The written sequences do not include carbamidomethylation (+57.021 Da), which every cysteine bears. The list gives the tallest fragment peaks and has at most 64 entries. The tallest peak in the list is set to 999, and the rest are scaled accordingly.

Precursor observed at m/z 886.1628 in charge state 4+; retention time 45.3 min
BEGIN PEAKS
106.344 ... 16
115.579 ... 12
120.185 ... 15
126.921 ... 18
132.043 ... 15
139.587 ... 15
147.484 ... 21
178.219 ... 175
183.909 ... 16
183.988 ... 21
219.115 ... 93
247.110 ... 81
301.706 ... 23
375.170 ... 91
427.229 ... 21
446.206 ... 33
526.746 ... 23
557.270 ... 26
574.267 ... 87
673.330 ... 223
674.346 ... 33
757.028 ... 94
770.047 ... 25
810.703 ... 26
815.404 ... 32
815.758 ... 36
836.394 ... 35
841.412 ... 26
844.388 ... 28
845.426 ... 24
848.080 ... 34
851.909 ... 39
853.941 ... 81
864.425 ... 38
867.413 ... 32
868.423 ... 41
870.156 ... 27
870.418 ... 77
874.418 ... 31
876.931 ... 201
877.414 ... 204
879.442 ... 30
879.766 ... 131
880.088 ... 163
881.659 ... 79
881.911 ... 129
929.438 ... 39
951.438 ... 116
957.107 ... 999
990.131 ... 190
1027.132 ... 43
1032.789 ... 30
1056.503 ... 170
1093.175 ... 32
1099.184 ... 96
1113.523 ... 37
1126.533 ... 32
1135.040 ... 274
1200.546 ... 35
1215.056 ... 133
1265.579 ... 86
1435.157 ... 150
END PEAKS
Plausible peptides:
* M(+15.99)VQAQVPNQTCPNTVWKIDDLMDWHQENK: almost certain
Molecular formula: C152H233N43O49S3
Theoretical neutral mass: 3540.6224 Da
Precursor error: -0.1 ppm
Matched intensity: 59%
Cleavages seen: 11 of 28
Precursor neutral mass: 3540.622 Da
Matched peaks:
BEGIN PEAKS
106.344 ... 16 (unknown)
115.579 ... 12 (unknown)
120.185 ... 15 (unknown)
126.921 ... 18 (unknown)
132.043 ... 15 (unknown)
139.587 ... 15 (unknown)
147.484 ... 21 (unknown)
178.219 ... 175 (unknown)
183.909 ... 16 (unknown)
183.988 ... 21 (unknown)
219.115 ... 93 (unknown)
247.110 ... 81 (b2)
301.706 ... 23 (unknown)
375.170 ... 91 (b3)
427.229 ... 21 (internal VQAQ)
446.206 ... 33 (b4)
526.746 ... 23 (unknown)
557.270 ... 26 (unknown)
574.267 ... 87 (b5)
673.330 ... 223 (b6)
674.346 ... 33 (unknown)
757.028 ... 94 (y18^3)
770.047 ... 25 (unknown)
810.703 ... 26 (unknown)
815.404 ... 32 (unknown)
815.758 ... 36 (unknown)
836.394 ... 35 (y13^2)
841.412 ... 26 (unknown)
844.388 ... 28 (unknown)
845.426 ... 24 (unknown)
848.080 ... 34 (unknown)
851.909 ... 39 (unknown)
853.941 ... 81 (unknown)
864.425 ... 38 (unknown)
867.413 ... 32 (b8-NH3)
868.423 ... 41 (unknown)
870.156 ... 27 (precursor-CH4SO^4)
870.418 ... 77 (precursor-CH4SO^4 iso1)
874.418 ... 31 (unknown)
876.931 ... 201 (unknown)
877.414 ... 204 (unknown)
879.442 ... 30 (unknown)
879.766 ... 131 (unknown)
880.088 ... 163 (unknown)
881.659 ... 79 (precursor-H2O^4)
881.911 ... 129 (precursor-NH3^4)
929.438 ... 39 (y14^2)
951.438 ... 116 (unknown)
957.107 ... 999 (y23^3)
990.131 ... 190 (y24^3)
1027.132 ... 43 (unknown)
1032.789 ... 30 (unknown)
1056.503 ... 170 (unknown)
1093.175 ... 32 (unknown)
1099.184 ... 96 (y27^3)
1113.523 ... 37 (b10)
1126.533 ... 32 (y18-NH3^2)
1135.040 ... 274 (y18^2)
1200.546 ... 35 (y9)
1215.056 ... 133 (y19^2)
1265.579 ... 86 (y20^2)
1435.157 ... 150 (y23^2)
END PEAKS

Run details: Conditions of this sample: run type: standard; material: synthetic tryptic peptide pool. Tandem mass spectra were obtained on Orbitrap Fusion ETD by means of HCD fragmentation. Sample: chemically synthesised peptides.